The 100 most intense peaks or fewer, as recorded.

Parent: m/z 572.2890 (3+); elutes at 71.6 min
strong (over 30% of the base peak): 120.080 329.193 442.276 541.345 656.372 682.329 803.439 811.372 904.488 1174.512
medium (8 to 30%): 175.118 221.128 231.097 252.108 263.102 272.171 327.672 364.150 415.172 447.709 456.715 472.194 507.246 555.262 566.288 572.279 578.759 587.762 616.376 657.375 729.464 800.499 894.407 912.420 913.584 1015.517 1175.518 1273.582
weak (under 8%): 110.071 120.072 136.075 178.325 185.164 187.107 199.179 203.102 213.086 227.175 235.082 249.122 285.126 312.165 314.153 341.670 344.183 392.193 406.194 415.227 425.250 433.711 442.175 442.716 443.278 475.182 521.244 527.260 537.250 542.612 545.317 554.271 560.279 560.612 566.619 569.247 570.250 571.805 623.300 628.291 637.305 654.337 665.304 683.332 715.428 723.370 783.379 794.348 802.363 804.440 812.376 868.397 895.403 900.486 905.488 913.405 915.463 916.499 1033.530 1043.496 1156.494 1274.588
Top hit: NHYGPLETFDVLGPR
Confidence in the match: 0.99
Modifications: none
Chemical formula: C78H115N21O23
Monoisotopic mass: 1713.8475 Da
Matched intensity: 80%
Bond coverage: 13 of 14
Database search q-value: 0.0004
Stretches of unproven order: N1-H2
Matched peaks:
mz,ion
110.07,imm. H
120.08,imm. F
136.08,imm. Y
175.12,y1
221.13,int(TF-28)
235.08,b2-17
249.12,int(TF)
252.11,b2
263.10,int(FD)
272.17,y2
285.13,b5^2+
312.17,y3-17
329.19,y3
341.67,b6^2+
364.15,int(TFD)
406.19,b7^2+
415.17,b3
425.25,y4-17
442.28,y4
443.28,y4 iso1
447.71,b8-18^2+
456.72,b8^2+
472.19,b4
521.24,b9-18^2+
541.35,y5
566.29,precursor-18^3+
566.62,precursor-18^3+ iso1
569.25,b5
570.25,b5 iso1
578.76,b10-18^2+
587.76,b10^2+
628.29,b11-18^2+
654.34,a6
656.37,y6
657.38,y6 iso1
665.30,b6-17
682.33,b6
683.33,b6 iso1
723.37,y13-18^2+
783.38,a7
794.35,b7-17
803.44,y7
804.44,y7 iso1
811.37,b7
812.38,b7 iso1
894.41,b8-18
895.40,b8-18 iso1
904.49,y8
905.49,y8 iso1
912.42,b8
1015.52,y9-18
1033.53,y9
1156.49,b10-18
1174.51,b10
1175.52,b10 iso1
1273.58,b11
1274.59,b11 iso1
Probable co-eluting peptide: TELAISQLIR/2 at m/z 572.34, with b2 231.10, b3 344.18, y5 616.38, y6 729.46, y7 800.50, y8 913.58

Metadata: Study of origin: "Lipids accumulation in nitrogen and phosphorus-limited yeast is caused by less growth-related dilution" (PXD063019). Organisms in this study: Yarrowia lipolytica and Rhodotorula toruloides. Recorded for this sample: strain: IFO0880; material: cells; method: label-free data-dependent acquisition, Orbitrap Fusion Lumos. The digesting enzyme was trypsin. These are HCD spectra.